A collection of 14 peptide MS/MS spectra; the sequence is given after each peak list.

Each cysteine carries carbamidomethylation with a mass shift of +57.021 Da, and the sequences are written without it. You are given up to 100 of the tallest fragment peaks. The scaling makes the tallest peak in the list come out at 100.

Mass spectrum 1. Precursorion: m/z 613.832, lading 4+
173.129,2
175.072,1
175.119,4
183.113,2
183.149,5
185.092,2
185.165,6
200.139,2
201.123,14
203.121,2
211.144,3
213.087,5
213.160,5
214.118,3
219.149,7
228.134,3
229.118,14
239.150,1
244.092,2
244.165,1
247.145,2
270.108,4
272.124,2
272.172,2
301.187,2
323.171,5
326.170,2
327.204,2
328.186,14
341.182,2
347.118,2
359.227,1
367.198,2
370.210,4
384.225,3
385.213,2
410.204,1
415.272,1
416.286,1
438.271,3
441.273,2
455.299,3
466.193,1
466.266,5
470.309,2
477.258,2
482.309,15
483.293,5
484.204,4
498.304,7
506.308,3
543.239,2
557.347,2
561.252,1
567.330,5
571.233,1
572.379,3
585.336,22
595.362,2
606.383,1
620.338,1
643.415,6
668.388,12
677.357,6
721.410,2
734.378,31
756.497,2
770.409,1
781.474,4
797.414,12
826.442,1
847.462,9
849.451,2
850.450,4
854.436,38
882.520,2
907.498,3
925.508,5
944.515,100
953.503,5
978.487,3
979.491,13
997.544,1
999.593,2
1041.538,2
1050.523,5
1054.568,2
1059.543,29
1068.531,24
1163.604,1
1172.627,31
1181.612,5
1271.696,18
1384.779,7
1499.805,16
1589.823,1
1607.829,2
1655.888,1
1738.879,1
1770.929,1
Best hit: VREISPDGVDLVLDPLGGSETKR
Match probability: 0.99
Other contenders: n/a
PTMs: none
Marked peaks:
ion	m/z
internal IS-CO	173.129
y1	175.119
internal IS-H2O	183.113
internal PL-CO	183.149
internal SP	185.092
internal LV-CO	185.165
internal IS	201.123
internal PL	211.144
internal PD	213.087
internal LV	213.160
internal LGG	228.134
internal DL	229.118
b2-NH3	239.150
internal PDG	270.108
internal DGV	272.124
internal LDP	326.170
internal VDL	328.186
internal DLVL	441.273
a4	470.309
b9^2	477.258
internal PDGVD	484.204
b4	498.304
b5-H2O	567.330
b5	585.336
y5	620.338
y6	677.357
y7	734.378
b7	797.414
a8	826.442
y8	847.462
b8	854.436
a9	925.508
y9	944.515
b9	953.503
y10-H2O	1041.538
b10-H2O	1050.523
y10	1059.543
b10	1068.531
b11-H2O	1163.604
y11	1172.627
b11	1181.612
y12	1271.696
y13	1384.779
y14	1499.805
y16	1655.888
y17	1770.929

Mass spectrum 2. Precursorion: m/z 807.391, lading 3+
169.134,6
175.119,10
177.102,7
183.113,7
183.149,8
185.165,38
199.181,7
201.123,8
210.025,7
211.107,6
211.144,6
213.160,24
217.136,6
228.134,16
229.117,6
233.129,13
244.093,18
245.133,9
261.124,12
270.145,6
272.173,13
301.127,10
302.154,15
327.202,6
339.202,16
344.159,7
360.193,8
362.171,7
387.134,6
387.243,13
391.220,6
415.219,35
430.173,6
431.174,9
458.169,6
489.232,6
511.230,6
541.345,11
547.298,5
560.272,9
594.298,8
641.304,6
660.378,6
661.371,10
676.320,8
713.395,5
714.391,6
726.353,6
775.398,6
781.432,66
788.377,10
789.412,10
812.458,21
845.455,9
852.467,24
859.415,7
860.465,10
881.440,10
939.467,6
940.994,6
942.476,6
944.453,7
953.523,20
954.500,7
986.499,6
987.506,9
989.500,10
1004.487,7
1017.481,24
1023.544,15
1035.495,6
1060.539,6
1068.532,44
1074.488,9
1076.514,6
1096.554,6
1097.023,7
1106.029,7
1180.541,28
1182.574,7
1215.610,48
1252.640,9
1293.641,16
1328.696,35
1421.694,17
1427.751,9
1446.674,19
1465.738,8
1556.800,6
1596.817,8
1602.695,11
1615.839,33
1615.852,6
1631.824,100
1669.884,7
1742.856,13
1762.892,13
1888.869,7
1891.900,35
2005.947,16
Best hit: LMGIPYVEAPCEAEAQCAALVK
Match probability: 0.90
Other contenders: n/a
PTMs: only the fixed ones
Marked peaks:
ion	m/z
a2	217.136
b2	245.133
b3	302.154
y6	661.371
y8	860.465
y9	989.500
y10	1060.539
y13	1446.674
y18	2005.947

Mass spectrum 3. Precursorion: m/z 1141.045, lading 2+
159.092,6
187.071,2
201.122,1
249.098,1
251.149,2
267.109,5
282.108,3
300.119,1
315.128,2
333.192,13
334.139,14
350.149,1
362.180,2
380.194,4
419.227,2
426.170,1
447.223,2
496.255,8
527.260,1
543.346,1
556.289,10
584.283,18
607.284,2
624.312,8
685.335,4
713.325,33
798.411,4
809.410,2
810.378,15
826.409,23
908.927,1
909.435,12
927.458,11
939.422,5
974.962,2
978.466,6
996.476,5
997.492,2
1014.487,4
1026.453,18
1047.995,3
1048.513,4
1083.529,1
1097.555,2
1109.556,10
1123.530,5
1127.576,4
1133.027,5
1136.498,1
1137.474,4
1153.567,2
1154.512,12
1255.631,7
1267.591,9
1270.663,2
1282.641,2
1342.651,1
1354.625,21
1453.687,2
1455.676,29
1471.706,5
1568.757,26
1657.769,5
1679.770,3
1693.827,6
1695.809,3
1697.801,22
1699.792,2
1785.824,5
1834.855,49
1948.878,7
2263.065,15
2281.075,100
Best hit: ADFIHELTSLQSEGEQYWK
Match probability: 0.99
Other contenders: n/a
PTMs: none
Marked peaks:
ion	m/z
immonium W	159.092
b2	187.071
internal SL	201.122
internal HE-H2O	249.098
internal IH	251.149
internal HE	267.109
internal GEQ	315.128
y2	333.192
b3	334.139
internal YW	350.149
internal IHE-H2O	362.180
internal IHE	380.194
a4	419.227
b4	447.223
y3	496.255
internal FIHE	527.260
a5	556.289
b5	584.283
y4-NH3	607.284
y4	624.312
b6	713.325
a7	798.411
y6	810.378
b7	826.409
y15-H2O^2	908.927
b8	927.458
y7	939.422
b9-H2O	996.476
b9	1014.487
y8	1026.453
b10-H2O	1109.556
b10	1127.576
y9-H2O	1136.498
y9-NH3	1137.474
y9	1154.512
b11	1255.631
y10	1267.591
b12	1342.651
y11	1354.625
b13-H2O	1453.687
y12	1455.676
b13	1471.706
y13	1568.757
b15	1657.769
y14	1697.801
b16	1785.824
y15	1834.855
b17	1948.878
prec	2281.075

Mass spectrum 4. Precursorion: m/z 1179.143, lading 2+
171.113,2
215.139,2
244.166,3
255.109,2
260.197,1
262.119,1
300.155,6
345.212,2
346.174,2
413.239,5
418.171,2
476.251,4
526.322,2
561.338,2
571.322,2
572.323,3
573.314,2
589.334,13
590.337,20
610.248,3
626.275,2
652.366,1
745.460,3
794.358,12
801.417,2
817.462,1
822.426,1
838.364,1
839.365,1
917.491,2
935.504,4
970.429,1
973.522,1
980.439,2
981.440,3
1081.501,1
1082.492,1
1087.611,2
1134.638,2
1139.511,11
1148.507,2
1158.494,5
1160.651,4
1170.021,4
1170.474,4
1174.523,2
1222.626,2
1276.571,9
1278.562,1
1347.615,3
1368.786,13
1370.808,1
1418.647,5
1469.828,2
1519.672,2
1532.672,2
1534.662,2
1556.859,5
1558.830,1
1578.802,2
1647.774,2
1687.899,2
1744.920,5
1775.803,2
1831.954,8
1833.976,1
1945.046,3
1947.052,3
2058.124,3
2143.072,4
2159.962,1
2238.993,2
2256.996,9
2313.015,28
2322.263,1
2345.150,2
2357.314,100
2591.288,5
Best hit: AVEILSGMSTPLALNDRESLLK
Match probability: 0.99
Other contenders: n/a
PTMs: none
Marked peaks:
ion	m/z
b2	171.113
y2	260.197
b3	300.155
b4	413.239
b5	526.322
y5-NH3	572.323
b7-H2O	652.366
y6	745.460
b8	801.417
y9	1087.611
y12	1368.786
y13	1469.828
y14	1556.859
y15	1687.899
y16	1744.920
y17	1831.954
y18	1945.046
y19	2058.124

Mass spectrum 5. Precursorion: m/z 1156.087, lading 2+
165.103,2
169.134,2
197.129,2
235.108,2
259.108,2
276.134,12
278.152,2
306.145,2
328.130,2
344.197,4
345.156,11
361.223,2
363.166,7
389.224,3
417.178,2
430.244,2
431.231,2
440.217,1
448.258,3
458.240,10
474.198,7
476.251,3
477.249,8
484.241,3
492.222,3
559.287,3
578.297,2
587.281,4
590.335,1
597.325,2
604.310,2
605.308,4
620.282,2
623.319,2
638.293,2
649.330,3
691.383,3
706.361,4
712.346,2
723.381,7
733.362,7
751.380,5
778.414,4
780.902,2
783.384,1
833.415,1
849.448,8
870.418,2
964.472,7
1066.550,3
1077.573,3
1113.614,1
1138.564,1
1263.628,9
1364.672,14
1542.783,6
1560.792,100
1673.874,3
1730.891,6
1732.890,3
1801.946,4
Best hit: FQSFAGLPVTGEIDASTIAQMK
Match probability: 0.99
Other contenders: n/a
PTMs: none
Marked peaks:
ion	m/z
internal PV-CO	169.134
internal PV	197.129
internal SF	235.108
b2-NH3	259.108
b2	276.134
y2	278.152
internal SFA	306.145
b3-H2O	345.156
b3	363.166
y4	477.249
internal PVTGE	484.241
b4-H2O	492.222
y5	590.335
internal PVTGEI	597.325
b6-H2O	620.282
y12-H2O^2	623.319
b6	638.293
y6	691.383
a7	723.381
b7-H2O	733.362
b7	751.380
y7	778.414
y15^2	780.902
y8	849.448
y9	964.472
y10	1077.573
y12	1263.628
y13	1364.672
y15-H2O	1542.783
y15	1560.792
y16	1673.874
y17	1730.891
y18	1801.946

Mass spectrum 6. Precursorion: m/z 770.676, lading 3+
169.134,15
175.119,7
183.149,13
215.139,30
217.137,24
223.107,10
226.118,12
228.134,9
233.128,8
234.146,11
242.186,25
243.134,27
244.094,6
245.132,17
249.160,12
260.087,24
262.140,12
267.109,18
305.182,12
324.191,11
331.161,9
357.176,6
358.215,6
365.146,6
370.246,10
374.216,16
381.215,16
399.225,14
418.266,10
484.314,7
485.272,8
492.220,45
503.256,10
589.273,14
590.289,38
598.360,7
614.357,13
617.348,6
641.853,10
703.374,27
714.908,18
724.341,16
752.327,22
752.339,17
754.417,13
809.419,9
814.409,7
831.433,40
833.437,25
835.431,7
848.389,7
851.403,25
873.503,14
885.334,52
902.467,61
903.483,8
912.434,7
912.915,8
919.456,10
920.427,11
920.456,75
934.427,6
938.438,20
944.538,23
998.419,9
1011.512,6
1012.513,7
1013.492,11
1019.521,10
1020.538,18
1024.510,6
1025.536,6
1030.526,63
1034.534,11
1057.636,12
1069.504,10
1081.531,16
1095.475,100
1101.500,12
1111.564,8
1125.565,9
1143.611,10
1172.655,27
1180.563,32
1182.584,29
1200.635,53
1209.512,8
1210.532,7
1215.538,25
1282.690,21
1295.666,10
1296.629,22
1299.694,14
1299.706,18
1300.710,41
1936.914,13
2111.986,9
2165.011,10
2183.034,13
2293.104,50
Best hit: HEPQPYVSYNPICSNDFDK
Match probability: 0.99
Other contenders: n/a
PTMs: only the fixed ones
Marked peaks:
ion	m/z
y2	262.140
b2	267.109
internal SYN	365.146
b4	492.220
b5	589.273
a6	724.341
b6	752.339
b7	851.403
y7	885.334
b8-H2O	920.427
b8	938.438
y8	998.419
y9	1095.475
b9	1101.500
y10	1209.512
b10	1215.538

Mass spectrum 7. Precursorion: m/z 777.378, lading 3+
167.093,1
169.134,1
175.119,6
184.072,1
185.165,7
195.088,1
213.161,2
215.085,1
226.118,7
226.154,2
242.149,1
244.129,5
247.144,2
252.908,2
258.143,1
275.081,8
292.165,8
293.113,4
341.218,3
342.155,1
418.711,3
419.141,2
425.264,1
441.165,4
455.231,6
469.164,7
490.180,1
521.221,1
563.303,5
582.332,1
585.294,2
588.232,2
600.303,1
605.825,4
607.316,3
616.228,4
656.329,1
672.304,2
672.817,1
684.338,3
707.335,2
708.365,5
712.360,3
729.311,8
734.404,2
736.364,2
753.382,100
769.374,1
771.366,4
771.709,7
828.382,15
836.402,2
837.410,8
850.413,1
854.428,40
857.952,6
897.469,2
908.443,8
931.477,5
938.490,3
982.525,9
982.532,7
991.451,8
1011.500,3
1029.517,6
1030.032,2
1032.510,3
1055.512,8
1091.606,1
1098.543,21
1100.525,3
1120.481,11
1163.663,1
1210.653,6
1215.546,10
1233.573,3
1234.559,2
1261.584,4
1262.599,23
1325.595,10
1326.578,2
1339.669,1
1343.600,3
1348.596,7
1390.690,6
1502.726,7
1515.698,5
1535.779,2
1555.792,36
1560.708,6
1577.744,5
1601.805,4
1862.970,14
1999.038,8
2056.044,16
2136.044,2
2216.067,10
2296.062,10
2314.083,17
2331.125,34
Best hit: NCGHFLVYELDKTPACHLR
Match probability: 0.99
Other contenders: n/a
PTMs: only the fixed ones
Marked peaks:
ion	m/z
internal GH-CO	167.093
y1	175.119
internal LV-CO	185.165
internal GH	195.088
internal LV	213.161
internal DK	244.129
b2	275.081
internal YE	293.113
internal GHF	342.155
y7-H2O^2	418.711
y3	425.264
a4	441.165
b4	469.164
internal YELD	521.221
y4	585.294
a5	588.232
y10^2	605.825
b5	616.228
y5	656.329
b6	729.311
y6-NH3	736.364
y6	753.382
prec-H2O^3	771.366
prec-NH3^3	771.709
b7	828.382
y7-NH3	837.410
y7	854.428
y14^2	857.952
y15^2	931.477
y8	982.525
b8	991.451
b9	1120.481
y10	1210.653
b10-H2O	1215.546
b10	1233.573
y11	1339.669
b11	1348.596
y12	1502.726
b13-NH3	1560.708
b13	1577.744
y13	1601.805
y16	1999.038
y17	2056.044
y18	2216.067

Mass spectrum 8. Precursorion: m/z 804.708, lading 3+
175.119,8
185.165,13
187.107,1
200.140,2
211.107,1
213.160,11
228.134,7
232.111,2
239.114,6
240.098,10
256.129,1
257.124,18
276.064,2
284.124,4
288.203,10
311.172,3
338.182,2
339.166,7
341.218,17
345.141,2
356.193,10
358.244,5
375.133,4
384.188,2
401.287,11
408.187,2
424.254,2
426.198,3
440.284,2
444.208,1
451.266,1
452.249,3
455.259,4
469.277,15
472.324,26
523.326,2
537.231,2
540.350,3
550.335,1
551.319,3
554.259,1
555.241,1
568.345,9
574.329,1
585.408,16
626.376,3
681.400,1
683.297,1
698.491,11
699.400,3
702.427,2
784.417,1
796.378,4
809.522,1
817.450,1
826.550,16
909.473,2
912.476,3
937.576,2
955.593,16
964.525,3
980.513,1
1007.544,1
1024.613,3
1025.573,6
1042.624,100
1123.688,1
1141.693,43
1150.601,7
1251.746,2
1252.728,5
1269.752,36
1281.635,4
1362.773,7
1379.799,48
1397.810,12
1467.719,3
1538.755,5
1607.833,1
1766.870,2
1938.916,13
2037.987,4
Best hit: VDCVGDDIAWMWFDKTGQLR
Match probability: 0.90
Other contenders: n/a
PTMs: only the fixed ones
Marked peaks:
ion	m/z
y1	175.119
a2	187.107
y2	288.203
b3	375.133
y5	574.329
y6	702.427
y7	817.450
y8	964.525
y9	1150.601
y10	1281.635
y11	1467.719
y12	1538.755
y14	1766.870
y16	1938.916
y17	2037.987

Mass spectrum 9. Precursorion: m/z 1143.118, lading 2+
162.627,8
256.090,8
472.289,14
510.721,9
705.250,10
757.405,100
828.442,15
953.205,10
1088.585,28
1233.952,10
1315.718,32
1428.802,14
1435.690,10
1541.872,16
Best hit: ADTATGNILLNIFLAPGMPISR
Match probability: 0.90
Other contenders: n/a
PTMs: none
Marked peaks:
ion	m/z
y4	472.289
y7	757.405
y8	828.442
y10	1088.585
y12	1315.718
y13	1428.802
y14	1541.872

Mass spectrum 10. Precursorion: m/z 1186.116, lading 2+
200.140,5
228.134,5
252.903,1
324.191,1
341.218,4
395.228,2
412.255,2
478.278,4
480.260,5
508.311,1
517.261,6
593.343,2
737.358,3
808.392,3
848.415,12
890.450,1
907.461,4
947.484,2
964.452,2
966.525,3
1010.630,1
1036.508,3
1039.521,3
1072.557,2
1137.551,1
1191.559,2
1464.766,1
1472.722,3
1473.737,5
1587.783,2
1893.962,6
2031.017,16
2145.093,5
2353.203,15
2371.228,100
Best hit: NIIHGSDAVETAKEEIALWFK
Match probability: 0.99
Other contenders: n/a
PTMs: none
Marked peaks:
ion	m/z
a2	200.140
b2	228.134
b3-NH3	324.191
b3	341.218
b4	478.278
y3	480.260
y4	593.343
b7	737.358
b8	808.392
b9	907.461
y17^2	947.484
b10	1036.508
b19^2	1039.521
y19^2	1072.557
b11	1137.551
b12-NH3	1191.559
y12	1464.766
y17	1893.962
y18	2031.017
prec	2371.228

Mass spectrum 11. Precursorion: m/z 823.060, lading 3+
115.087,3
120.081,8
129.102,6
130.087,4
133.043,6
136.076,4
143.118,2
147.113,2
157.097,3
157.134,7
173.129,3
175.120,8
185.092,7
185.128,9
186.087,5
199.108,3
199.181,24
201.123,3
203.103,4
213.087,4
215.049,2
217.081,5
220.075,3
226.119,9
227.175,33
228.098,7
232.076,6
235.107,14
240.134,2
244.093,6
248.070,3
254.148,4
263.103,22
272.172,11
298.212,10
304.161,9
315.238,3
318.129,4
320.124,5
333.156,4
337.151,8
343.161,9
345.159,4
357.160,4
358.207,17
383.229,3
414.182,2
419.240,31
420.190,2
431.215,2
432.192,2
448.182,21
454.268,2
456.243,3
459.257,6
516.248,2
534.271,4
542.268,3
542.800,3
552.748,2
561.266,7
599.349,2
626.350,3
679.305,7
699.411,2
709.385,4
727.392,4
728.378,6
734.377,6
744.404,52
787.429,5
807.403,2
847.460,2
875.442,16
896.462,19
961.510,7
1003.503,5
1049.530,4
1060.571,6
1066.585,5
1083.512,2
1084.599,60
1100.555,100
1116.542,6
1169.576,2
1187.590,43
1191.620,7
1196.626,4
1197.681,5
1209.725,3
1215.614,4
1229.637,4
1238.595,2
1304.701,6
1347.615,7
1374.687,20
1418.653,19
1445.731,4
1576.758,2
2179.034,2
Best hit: TTVGTMNWMAPEVLEKPYDER
Match probability: 0.90
Other contenders: n/a
PTMs: none
Marked peaks:
ion	m/z
immonium Y	136.076
y1	175.120
b2-H2O	185.092
b2	203.103
y2	304.161
y5	679.305
y6	807.403
y8	1049.530
y18^2	1083.512
y11	1374.687
b13	1418.653
y12	1445.731
y13	1576.758

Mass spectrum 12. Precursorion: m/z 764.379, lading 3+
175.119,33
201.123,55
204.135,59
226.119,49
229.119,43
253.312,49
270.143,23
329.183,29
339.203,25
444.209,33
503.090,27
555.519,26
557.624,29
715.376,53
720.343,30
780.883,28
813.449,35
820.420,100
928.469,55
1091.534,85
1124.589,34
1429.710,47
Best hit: DLSQLSSMPQLYDVYFTVGK
Match probability: 0.90
Other contenders: n/a
PTMs: none
Marked peaks:
ion	m/z
a2	201.123
y2	204.135
internal PQ	226.119
b2	229.119
internal LSQ	329.183
internal PQL	339.203
b4	444.209
y12^2	715.376
y13^2	780.883
y7	813.449
y8	928.469
y9	1091.534
y12	1429.710

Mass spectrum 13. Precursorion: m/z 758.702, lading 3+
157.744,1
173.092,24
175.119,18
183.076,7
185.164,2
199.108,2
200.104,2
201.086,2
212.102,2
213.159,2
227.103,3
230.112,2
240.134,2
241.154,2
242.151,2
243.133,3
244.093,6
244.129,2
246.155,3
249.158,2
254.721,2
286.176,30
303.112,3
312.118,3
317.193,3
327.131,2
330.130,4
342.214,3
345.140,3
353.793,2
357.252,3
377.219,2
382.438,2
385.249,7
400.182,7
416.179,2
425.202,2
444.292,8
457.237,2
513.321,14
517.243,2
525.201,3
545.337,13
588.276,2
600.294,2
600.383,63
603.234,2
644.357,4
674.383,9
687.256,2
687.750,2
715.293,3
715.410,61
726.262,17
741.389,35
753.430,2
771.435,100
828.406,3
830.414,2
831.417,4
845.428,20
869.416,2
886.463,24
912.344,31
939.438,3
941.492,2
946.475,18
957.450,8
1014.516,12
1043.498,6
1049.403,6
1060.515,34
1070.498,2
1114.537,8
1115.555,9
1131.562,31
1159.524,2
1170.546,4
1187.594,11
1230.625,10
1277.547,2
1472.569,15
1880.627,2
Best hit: EAELEKQEMATQDPETGVIR
Match probability: 0.99
Other contenders: n/a
PTMs: none
Marked peaks:
ion	m/z
a2	173.092
y1	175.119
b2-H2O	183.076
b2	201.086
b3-H2O	312.118
internal TQD-H2O	327.131
b3	330.130
internal TQD	345.140
y7-H2O^2	377.219
internal ATQD	416.179
b4-H2O	425.202
y4	444.292
internal KQEM	517.243
y5	545.337
y6	674.383
y7-H2O	753.430
y7	771.435
b7	828.406
y8	886.463
b8-H2O	939.438
b8	957.450
y9	1014.516
y10	1115.555
b10	1159.524

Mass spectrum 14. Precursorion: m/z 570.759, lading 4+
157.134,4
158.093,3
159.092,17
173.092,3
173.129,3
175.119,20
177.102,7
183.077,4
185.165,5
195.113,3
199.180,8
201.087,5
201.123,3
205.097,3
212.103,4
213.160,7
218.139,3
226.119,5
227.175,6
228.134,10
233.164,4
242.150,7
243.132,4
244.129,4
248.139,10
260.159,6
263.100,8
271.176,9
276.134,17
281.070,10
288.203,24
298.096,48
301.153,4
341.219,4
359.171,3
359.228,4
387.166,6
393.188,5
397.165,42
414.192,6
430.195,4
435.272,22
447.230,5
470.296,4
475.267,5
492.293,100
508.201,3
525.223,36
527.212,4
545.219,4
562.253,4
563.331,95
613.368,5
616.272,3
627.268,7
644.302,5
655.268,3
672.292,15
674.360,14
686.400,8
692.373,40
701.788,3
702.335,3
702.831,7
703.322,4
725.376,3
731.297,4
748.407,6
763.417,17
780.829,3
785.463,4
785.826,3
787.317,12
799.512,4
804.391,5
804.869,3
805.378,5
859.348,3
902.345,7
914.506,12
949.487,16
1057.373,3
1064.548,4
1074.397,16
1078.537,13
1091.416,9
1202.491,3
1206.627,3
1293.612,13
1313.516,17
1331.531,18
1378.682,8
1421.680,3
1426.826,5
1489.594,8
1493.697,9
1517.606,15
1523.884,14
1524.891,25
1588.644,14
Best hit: CHVQFDDGDKEWAEAGFIR
Match probability: 0.99
Other contenders: n/a
PTMs: only the fixed ones
Marked peaks:
ion	m/z
y1-NH3	158.093
immonium W	159.092
internal AE-CO	173.092
y1	175.119
internal GF-CO	177.102
internal AE-H2O	183.077
internal AE	201.087
internal GF	205.097
y3^2	218.139
internal VQ	228.134
internal DK	244.129
internal QF-CO	248.139
internal FD	263.100
y2-NH3	271.176
internal QF	276.134
y2	288.203
b2	298.096
internal GDK	301.153
internal EWA	387.166
b3	397.165
internal GDKE	430.195
y3	435.272
y4-NH3	475.267
y4	492.293
b4-NH3	508.201
b4	525.223
y5	563.331
b5-NH3	655.268
b5	672.292
y6-H2O	674.360
y6	692.373
y7	763.417
b13-H2O^2	785.826
b6	787.317
y14^2	804.869
y14^2 isotope	805.378
b14^2	859.348
b7	902.345
y8	949.487
b9-NH3	1057.373
b9	1074.397
y9	1078.537
b10	1202.491
y10	1206.627
b11-H2O	1313.516
b11	1331.531
y12	1378.682
y13	1493.697
b12	1517.606
b13	1588.644

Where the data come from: Sample source (organism): Nematostella vectensis. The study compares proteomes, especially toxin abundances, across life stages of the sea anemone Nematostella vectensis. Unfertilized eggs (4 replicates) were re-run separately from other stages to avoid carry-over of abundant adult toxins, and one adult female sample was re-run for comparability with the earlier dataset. Proteins were digested with trypsin. Measurements were performed with Q Exactive as the instrument. Fragment m/z values are singly charged equivalents where a charge could be assigned, and as recorded otherwise.